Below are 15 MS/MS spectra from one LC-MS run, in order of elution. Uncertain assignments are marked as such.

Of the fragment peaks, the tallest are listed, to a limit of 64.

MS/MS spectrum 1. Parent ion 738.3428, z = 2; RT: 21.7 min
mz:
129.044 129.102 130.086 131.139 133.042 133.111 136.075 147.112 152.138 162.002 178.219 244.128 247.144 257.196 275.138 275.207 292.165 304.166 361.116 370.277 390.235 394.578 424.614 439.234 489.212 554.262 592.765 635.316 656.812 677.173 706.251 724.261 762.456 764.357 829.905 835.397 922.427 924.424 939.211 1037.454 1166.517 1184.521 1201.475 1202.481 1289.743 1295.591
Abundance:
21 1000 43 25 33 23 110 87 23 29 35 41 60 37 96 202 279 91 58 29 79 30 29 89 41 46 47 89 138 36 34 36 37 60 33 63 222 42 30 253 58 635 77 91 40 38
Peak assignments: 147.112 [y1 +K], 275.207 [y2 +K], 390.235 [y3 +D], 635.316 [y5 +C[Propionamide]A], 764.357 [y6 +E], 835.397 [y7 +A], 922.427 [y8 +S], 1037.454 [y9 +D], 1184.521 [y10 +F], 592.765 [y10++], 656.812 [y11++ +K], 292.165 [b2 +YK], 439.234 [b3 +F], 554.262 [b4 +D], 1201.475 [b10], 129.102 [y1-H2O], 130.086 [y1-NH3], 257.196 [y2-H2O], 1166.517 [y10-H2O], 1295.591 [y11-NH3], 275.138 [b2-NH3], 244.128 [int. DK], 361.116 [int. C[Propionamide]AD], 489.212 [int. C[Propionamide]ADK], 136.075 [imm(Y)], 1202.481 [b10 13C]
Interpretation: YKFDSAEC[Propionamide]ADKK (leaning)

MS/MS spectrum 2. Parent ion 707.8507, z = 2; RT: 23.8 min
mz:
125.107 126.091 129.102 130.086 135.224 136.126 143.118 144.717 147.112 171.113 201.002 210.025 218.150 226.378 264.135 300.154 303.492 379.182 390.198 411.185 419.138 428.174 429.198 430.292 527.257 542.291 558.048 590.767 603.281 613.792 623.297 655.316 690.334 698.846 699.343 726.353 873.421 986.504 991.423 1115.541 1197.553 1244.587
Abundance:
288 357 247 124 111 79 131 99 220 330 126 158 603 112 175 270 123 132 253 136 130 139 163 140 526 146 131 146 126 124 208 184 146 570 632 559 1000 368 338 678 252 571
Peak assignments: 147.112 [y1 +K], 218.150 [y2 +A], 390.198 [y4 +GD], 527.257 [y5 +H], 655.316 [y6 +Q], 726.353 [y7 +A], 873.421 [y8 +F], 986.504 [y9 +I], 1115.541 [y10 +E], 1244.587 [y11 +E], 171.113 [b1 +[Acetyl]-K], 300.154 [b2 +E], 429.198 [b3 +E], 1197.553 [b10], 129.102 [y1-H2O], 130.086 [y1-NH3], 613.792 [y11-H2O++], 411.185 [b3-H2O], 590.767 [b10-NH3++], 143.118 [a1], 698.846 [parent-H2O++], 699.343 [parent-NH3++]
Interpretation: [Acetyl]-KEEIFAQHGDAK (fairly confident)
Molecular formula: C62H95N17O21
Theoretical neutral mass: 1413.6888 Da
Matched intensity: 71%
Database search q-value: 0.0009
From protein: Small ribosomal subunit protein uS15 (rpsO, A5FJZ2)

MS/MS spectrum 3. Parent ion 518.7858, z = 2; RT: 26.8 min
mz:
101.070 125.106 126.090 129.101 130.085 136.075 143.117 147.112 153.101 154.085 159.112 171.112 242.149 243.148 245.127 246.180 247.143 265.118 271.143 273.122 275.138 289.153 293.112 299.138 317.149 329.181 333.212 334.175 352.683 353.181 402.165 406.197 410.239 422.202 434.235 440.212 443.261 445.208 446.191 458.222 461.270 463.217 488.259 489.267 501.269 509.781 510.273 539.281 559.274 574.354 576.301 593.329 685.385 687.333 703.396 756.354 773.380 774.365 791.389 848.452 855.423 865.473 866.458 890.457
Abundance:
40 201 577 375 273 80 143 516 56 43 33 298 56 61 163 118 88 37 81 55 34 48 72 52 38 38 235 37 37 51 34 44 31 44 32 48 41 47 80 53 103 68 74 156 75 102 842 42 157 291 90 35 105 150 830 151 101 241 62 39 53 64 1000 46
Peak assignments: 147.112 [y1 +K], 246.180 [y2 +V], 333.212 [y3 +S], 461.270 [y4 +Q], 574.354 [y5 +L], 703.396 [y6 +E], 866.458 [y7 +Y], 171.112 [b1 +[Acetyl]-K], 334.175 [b2 +Y], 463.217 [b3 +E], 576.301 [b4 +L], 352.683 [b5++ +Q], 791.389 [b6 +S], 890.457 [b7 +V], 129.101 [y1-H2O], 130.085 [y1-NH3], 443.261 [y4-H2O], 685.385 [y6-H2O], 848.452 [y7-H2O], 317.149 [b2-NH3], 445.208 [b3-H2O], 446.191 [b3-NH3], 559.274 [b4-NH3], 687.333 [b5-NH3], 773.380 [b6-H2O], 774.365 [b6-NH3], 143.117 [a1], 509.781 [parent-H2O++], 510.273 [parent-NH3++], 242.149 [int. LQ], 265.118 [int. YE-CO], 293.112 [int. YE], 329.181 [int. LQS], 406.197 [int. YEL], 458.222 [int. ELQS], 101.070 [imm(Q)], 136.075 [imm(Y)]
Interpretation: [Acetyl]-KYELQSVK (fairly confident)
Molecular formula: C47H77N11O15
Theoretical neutral mass: 1035.5601 Da
Matched intensity: 74%
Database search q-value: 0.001
From protein: Outer membrane efflux protein (Fjoh_4902, A5FA64)

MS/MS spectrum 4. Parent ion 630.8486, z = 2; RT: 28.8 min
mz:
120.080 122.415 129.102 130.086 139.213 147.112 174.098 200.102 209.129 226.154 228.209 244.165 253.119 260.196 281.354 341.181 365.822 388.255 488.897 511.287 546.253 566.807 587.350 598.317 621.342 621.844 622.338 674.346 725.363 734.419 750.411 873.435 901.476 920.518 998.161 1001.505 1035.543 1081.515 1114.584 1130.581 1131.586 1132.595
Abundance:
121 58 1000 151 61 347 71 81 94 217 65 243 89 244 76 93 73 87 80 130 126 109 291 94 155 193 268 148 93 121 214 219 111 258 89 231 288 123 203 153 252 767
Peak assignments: nothing assigned
Interpretation: unknown

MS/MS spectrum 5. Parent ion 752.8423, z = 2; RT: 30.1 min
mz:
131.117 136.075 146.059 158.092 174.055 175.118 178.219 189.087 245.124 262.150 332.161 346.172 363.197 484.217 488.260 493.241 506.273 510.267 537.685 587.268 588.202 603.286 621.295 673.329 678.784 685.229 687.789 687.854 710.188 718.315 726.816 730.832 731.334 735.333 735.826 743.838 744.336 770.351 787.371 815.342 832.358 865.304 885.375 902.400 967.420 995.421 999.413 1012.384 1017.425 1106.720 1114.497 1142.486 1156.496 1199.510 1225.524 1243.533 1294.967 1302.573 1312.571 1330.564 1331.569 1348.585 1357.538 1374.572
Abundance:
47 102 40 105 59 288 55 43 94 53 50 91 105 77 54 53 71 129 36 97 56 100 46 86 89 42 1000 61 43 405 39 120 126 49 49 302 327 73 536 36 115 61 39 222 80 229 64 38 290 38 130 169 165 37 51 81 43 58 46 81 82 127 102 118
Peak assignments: 175.118 [y1 +R], 262.150 [y2 +S], 363.197 [y3 +T], 510.267 [y4 +F], 673.329 [y5 +Y], 787.371 [y6 +N], 902.400 [y7 +D], 1017.425 [y8 +D], 587.268 [y9++ +R], 332.161 [b2 +IW[Dioxidation]], 488.260 [b3 +R], 603.286 [b4 +D], 718.315 [b5 +D], 832.358 [b6 +N], 995.421 [b7 +Y], 1142.486 [b8 +F], 1243.533 [b9 +T], 1330.564 [b10 +S], 158.092 [y1-NH3], 245.124 [y2-NH3], 346.172 [y3-NH3], 493.241 [y4-NH3], 770.351 [y6-NH3], 885.375 [y7-NH3], 999.413 [y8-H2O], 1156.496 [y9-NH3], 1374.572 [y10-NH3], 687.789 [y10-NH3++], 1225.524 [b9-H2O], 967.420 [a7], 1114.497 [a8], 1302.573 [a10], 743.838 [parent-H2O++], 744.336 [parent-NH3++], 189.087 [int. TS], 136.075 [imm(Y)], 1331.569 [b10 13C]
Interpretation: IW[Dioxidation]RDDNYFTSR (fairly confident)
Molecular formula: C66H93N19O22
Theoretical neutral mass: 1503.6743 Da
Matched intensity: 79%
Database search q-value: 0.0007
From protein: Two component transcriptional regulator, winged helix family (Fjoh_3460, A5FEA3)

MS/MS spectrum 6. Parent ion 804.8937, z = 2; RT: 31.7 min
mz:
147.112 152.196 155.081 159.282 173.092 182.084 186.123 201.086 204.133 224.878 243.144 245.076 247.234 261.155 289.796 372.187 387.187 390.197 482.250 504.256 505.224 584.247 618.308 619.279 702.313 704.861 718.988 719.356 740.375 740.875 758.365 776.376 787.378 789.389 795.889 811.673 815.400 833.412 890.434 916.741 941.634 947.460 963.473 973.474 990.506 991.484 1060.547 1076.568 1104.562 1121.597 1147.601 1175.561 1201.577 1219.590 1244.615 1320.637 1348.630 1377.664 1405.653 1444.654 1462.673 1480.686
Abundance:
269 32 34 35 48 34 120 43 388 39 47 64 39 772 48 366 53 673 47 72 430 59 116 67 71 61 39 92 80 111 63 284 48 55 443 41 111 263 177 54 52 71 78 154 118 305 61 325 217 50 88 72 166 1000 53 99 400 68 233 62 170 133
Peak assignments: 147.112 [y1 +K], 204.133 [y2 +G], 261.155 [y3 +G], 390.197 [y4 +E], 505.224 [y5 +D], 618.308 [y6 +I], 719.356 [y7 +T], 776.376 [y8 +G], 990.506 [y10 +TI], 704.861 [y13++ +FRD], 740.375 [y14++ +A], 201.086 [b2 +EA], 504.256 [b4 +FR], 619.279 [b5 +D], 833.412 [b7 +TI], 890.434 [b8 +G], 991.484 [b9 +T], 1104.562 [b10 +I], 1219.590 [b11 +D], 1348.630 [b12 +E], 1405.653 [b13 +G], 1462.673 [b14 +G], 186.123 [y2-H2O], 243.144 [y3-H2O], 372.187 [y4-H2O], 758.365 [y8-H2O], 1244.615 [y12-NH3], 702.313 [b6-H2O], 815.400 [b7-H2O], 973.474 [b9-H2O], 1201.577 [b11-H2O], 1444.654 [b14-H2O], 173.092 [a2], 1076.568 [a10], 1320.637 [a12], 1377.664 [a13], 795.889 [parent-H2O++], 245.076 [int. DE], 387.187 [int. DTIG], 740.875 [y14++ 13C]
Interpretation: EAFRDTIGTIDEGGK (confident)
Molecular formula: C68H109N19O26
Theoretical neutral mass: 1607.7791 Da
Matched intensity: 88%
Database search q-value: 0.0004
From protein: 4Fe-4S ferredoxin, iron-sulfur binding domain protein (Fjoh_2539, A5FGW2)
Specificity: one end was not made by the enzyme

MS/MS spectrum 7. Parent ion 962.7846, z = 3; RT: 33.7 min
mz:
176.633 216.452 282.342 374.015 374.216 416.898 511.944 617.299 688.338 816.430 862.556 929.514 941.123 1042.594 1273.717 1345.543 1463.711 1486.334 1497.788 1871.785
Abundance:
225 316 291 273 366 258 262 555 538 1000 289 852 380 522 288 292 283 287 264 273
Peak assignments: 374.216 [y4], 617.299 [y6 +NE], 688.338 [y7 +A], 816.430 [y8 +K], 929.514 [y9 +I], 1042.594 [y10 +L], 941.123 [parent-CH4SO+++]
Interpretation: YRYENNNM[Oxidation]EDLEQQLIKANEAGAR at M+1 (fairly confident)
Molecular formula: C120H189N37O44S
Theoretical neutral mass: 2884.3410 Da
Matched intensity: 54%
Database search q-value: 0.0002
From protein: 2-amino-3-ketobutyrate coenzyme A ligase (kbl, A5FM40)

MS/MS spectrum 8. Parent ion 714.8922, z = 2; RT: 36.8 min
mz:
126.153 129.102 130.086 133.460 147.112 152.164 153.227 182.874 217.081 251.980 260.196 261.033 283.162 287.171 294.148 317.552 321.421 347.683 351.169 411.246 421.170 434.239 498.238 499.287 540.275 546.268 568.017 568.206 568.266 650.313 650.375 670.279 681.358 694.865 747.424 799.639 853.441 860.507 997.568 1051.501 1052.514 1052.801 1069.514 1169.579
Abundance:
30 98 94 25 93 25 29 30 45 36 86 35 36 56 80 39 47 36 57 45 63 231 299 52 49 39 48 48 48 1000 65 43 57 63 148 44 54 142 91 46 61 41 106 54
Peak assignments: 147.112 [y1 +K], 260.196 [y2 +L], 747.424 [y7], 860.507 [y8 +L], 997.568 [y9 +H], 499.287 [y9++], 217.081 [b2 +TD], 568.266 [b5 +LTH], 681.358 [b6 +L], 853.441 [b8 +TA], 1069.514 [b10 +SE], 129.102 [y1-H2O], 130.086 [y1-NH3], 1051.501 [b10-H2O], 540.275 [a5], 1052.514 [b10-H2O 13C]
Interpretation: TDLTHLTASEVLK at M+1 (confident)
Molecular formula: C62H106N16O22
Theoretical neutral mass: 1426.7668 Da
Matched intensity: 32%
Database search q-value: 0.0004
From protein: Adenylate kinase (Fjoh_3657, A5FDQ2)

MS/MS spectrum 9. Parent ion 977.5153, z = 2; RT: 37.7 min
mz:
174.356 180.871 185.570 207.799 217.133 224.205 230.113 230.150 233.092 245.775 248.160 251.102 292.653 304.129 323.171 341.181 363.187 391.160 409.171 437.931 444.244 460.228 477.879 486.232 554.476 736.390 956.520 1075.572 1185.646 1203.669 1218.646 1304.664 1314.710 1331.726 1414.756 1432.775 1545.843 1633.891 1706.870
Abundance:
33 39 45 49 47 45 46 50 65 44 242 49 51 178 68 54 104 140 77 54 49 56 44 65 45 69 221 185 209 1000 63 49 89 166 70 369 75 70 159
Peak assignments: 248.160 [y2 +TK], 363.187 [y3 +D], 736.390 [y6 +P[Oxidation]IF], 1203.669 [y10], 1331.726 [y11 +Q], 1432.775 [y12 +T], 409.171 [b4], 1218.646 [b11], 1706.870 [b15], 230.150 [y2-H2O], 1314.710 [y11-NH3], 1414.756 [y12-H2O], 304.129 [b3-H2O], 391.160 [b4-H2O], 230.113 [int. TQ], 233.092 [int. YS-H2O], 251.102 [int. YS]
Interpretation: GTYSLTQPTIRP[Oxidation]IFDTK (tentative)

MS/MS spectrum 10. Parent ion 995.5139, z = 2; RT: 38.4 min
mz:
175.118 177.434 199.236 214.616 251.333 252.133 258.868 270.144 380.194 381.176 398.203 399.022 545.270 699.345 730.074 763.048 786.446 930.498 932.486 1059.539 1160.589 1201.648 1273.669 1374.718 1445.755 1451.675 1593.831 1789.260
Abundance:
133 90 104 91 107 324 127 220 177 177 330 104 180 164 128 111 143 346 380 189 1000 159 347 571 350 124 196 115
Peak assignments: 175.118 [y1 +R], 786.446 [y7], 930.498 [y9 +GS], 1059.539 [y10 +E], 1160.589 [y11 +T], 1273.669 [y12 +I], 1374.718 [y13 +T], 1445.755 [y14 +A], 270.144 [b2 +[Acetyl]-LN], 398.203 [b3 +Q], 545.270 [b4 +F], 252.133 [b2-H2O], 380.194 [b3-H2O], 381.176 [b3-NH3], 699.345 [b6-H2O]
Interpretation: [Acetyl]-LNQFATITEGSGPSKLER (leaning)

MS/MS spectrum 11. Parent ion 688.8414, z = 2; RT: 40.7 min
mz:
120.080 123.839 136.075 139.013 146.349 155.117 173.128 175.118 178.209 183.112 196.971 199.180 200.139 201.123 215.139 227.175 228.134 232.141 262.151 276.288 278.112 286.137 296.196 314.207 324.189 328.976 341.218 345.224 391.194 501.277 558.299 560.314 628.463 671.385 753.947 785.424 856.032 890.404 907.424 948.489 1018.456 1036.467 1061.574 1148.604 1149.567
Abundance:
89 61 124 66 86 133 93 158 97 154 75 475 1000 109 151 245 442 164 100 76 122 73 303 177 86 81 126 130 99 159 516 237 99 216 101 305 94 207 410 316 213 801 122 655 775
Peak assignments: 175.118 [y1 +R], 232.141 [y2 +G], 345.224 [y3 +L], 560.314 [y5 +SQ], 907.424 [y7 +W[Dioxidation]E], 1036.467 [y8 +E], 228.134 [b2 +NL], 341.218 [b3 +L], 890.404 [y7-NH3], 1018.456 [y8-H2O], 324.189 [b3-NH3], 200.139 [a2], 199.180 [int. LL-CO], 227.175 [int. LL]
Interpretation: NLLEW[Dioxidation]ESQLGR (fairly confident)
Molecular formula: C59H93N17O21
Theoretical neutral mass: 1375.6732 Da
Matched intensity: 45%
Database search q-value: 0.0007
From protein: TonB-dependent receptor (Fjoh_0091, A5FNU5)

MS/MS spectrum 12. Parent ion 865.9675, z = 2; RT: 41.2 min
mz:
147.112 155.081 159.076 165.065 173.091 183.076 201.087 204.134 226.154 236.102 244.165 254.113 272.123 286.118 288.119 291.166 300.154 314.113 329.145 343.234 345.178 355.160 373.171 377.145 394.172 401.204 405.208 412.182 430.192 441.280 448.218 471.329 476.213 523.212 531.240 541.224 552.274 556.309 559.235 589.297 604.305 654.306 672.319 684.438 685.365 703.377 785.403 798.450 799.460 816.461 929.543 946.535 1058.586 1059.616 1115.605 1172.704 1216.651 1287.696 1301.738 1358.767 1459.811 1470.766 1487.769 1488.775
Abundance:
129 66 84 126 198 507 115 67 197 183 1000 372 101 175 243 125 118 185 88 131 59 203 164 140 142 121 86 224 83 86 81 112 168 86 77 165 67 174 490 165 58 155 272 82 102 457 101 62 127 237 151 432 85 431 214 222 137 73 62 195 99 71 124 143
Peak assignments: 147.112 [y1 +K], 244.165 [y2 +P], 343.234 [y3 +V], 471.329 [y4 +K], 684.438 [y6 +NV], 799.460 [y7 +D], 946.535 [y8 +F], 1059.616 [y9 +I], 1172.704 [y10 +L], 1301.738 [y11 +E], 1358.767 [y12 +G], 1459.811 [y13 +T], 201.087 [b2 +[Acetyl]-AS], 272.123 [b3 +A], 373.171 [b4 +T], 430.192 [b5 +G], 559.235 [b6 +E], 672.319 [b7 +L], 785.403 [b8 +I], 1487.769 [b14], 226.154 [y2-H2O], 183.076 [b2-H2O], 254.113 [b3-H2O], 355.160 [b4-H2O], 412.182 [b5-H2O], 541.224 [b6-H2O], 654.306 [b7-H2O], 173.091 [a2], 345.178 [a4], 531.240 [a6], 159.076 [int. SA], 288.119 [int. TGE], 300.154 [int. GEL], 329.145 [int. DNV], 377.145 [int. FDN], 401.204 [int. TGEL], 441.280 [int. NVKV], 476.213 [int. FDNV], 1488.775 [b14 13C]
Interpretation: [Acetyl]-ASATGELIFDNVKVPK (leaning)

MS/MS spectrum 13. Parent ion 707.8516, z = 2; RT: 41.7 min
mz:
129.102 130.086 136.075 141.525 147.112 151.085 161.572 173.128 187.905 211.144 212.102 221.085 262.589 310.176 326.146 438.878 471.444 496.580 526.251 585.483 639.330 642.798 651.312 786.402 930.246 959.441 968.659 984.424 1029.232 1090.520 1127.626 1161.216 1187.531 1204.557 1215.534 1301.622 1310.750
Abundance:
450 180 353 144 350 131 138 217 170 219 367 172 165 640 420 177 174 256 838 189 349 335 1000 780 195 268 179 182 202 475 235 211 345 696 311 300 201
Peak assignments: 147.112 [y1 +K], 310.176 [y2 +Y], 526.251 [y4 +SE], 639.330 [y5 +L], 786.402 [y6 +F], 1090.520 [y8 +NW[Trp->Kynurenin]], 1204.557 [y9 +N], 1301.622 [y10 +P], 651.312 [y10++], 211.144 [b2 +IP], 129.102 [y1-H2O], 130.086 [y1-NH3], 959.441 [y7-NH3], 1187.531 [y9-NH3], 642.798 [y10-NH3++], 212.102 [int. PN], 326.146 [int. PNN], 136.075 [imm(Y)]
Interpretation: IPNNW[Trp->Kynurenin]FLSEYK (fairly confident)
Molecular formula: C67H95N15O19
Theoretical neutral mass: 1413.6929 Da
Matched intensity: 70%
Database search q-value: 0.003
From protein: LemA family protein (Fjoh_1891, A5FIP6)

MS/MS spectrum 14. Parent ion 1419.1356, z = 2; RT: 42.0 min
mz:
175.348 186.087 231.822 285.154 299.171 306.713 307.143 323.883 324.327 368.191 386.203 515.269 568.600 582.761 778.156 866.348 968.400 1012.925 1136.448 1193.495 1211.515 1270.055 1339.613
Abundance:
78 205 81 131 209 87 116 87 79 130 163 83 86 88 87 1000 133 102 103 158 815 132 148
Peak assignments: 307.143 [y2 +C[Carbamidomethyl]K], 866.348 [y8], 1211.515 [y11 +PFT], 1339.613 [y12 +K], 186.087 [b2 +NA], 299.171 [b3 +L], 386.203 [b4 +S], 1193.495 [y11-H2O], 368.191 [b4-H2O]
Interpretation: NALSWGLANDEYYKPFTPGGC[Carbamidomethyl]STC[Carbamidomethyl]K at M+1 (fairly confident)
Molecular formula: C125H182N32O40S2
Theoretical neutral mass: 2835.2633 Da
Matched intensity: 68%
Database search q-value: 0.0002
From protein: Candidate beta-glycosidase Glycoside hydrolase family 30 (Fjoh_1566, A5FJM4)

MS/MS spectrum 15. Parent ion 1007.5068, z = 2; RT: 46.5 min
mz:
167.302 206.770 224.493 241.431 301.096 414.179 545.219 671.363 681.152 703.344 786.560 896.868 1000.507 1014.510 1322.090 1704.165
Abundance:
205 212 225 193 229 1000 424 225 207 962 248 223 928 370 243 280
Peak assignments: 703.344 [y6], 1000.507 [y9 +PTV], 301.096 [b2 +[Delta:H(2)C(2)]-C[Carbamidomethyl]N], 414.179 [b3 +L], 545.219 [b4 +M], 1014.510 [b8]
Interpretation: [Delta:H(2)C(2)]-C[Carbamidomethyl]NLMLDKIPTVPMAQEK (tentative)

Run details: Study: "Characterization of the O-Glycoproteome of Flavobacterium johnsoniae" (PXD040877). The specimen is from Flavobacterium johnsoniae UW101. The proteins had been digested by trypsin. Note that the instrument was Orbitrap Fusion Lumos.